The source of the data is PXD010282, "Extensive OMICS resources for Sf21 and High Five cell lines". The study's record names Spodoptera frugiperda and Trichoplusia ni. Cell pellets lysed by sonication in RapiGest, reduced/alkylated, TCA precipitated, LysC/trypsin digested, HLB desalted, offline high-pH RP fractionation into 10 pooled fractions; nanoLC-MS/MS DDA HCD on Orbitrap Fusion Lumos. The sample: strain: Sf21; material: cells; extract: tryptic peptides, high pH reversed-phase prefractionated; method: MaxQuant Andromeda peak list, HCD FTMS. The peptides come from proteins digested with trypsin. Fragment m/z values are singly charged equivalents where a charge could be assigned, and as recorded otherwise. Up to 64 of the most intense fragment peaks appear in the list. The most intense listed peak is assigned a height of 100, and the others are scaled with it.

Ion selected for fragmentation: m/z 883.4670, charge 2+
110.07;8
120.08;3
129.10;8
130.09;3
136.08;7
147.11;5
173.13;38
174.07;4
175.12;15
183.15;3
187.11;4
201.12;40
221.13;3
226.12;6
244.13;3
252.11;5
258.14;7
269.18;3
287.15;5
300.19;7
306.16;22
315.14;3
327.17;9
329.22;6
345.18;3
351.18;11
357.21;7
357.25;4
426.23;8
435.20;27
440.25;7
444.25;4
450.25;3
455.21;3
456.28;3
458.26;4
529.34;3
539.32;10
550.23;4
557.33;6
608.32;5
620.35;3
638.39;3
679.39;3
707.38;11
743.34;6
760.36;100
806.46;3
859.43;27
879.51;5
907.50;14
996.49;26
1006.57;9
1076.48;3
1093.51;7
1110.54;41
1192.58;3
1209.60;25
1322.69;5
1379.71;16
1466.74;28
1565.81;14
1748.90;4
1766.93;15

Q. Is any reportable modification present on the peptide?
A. No modifications to list.

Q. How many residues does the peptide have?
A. Length: 16 residues.

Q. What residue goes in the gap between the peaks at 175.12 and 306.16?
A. Taking the difference yields 131.04, in agreement with methionine (M), residue mass 131.04.

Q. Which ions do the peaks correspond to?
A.
ion	m/z
y1 +R	175.12
y2 +M	306.16
y3 +E	435.20
y4 +D	550.23
y6 +PI	760.36
y7 +V	859.43
y8 +H	996.49
y9 +N	1110.54
y10 +V	1209.60
y11 +L	1322.69
y12 +G	1379.71
y13 +S	1466.74
y14 +V	1565.81
b2 +TV	201.12
b3 +V	300.19
b5 +SG	444.25
b6 +L	557.33
b9 +VNH	907.50
b10 +V	1006.57
y6-NH3	743.34
y9-NH3	1093.51
y10-NH3	1192.58
b5-H2O	426.23
b6-H2O	539.32
b7-H2O	638.39
a2	173.13
a6	529.34
a9	879.51
internal-VS	187.11
internal-VSG-H2O	226.12
internal-VSG	244.13
internal-NH	252.11
internal-SGL	258.14
internal-VNH	351.18
internal-VSGL	357.21
internal-VNHV	450.25
internal-PIDE	455.21
immonium H	110.07

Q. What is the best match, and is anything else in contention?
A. TVVSGLVNHVPIDEMR
Est. probability: 0.99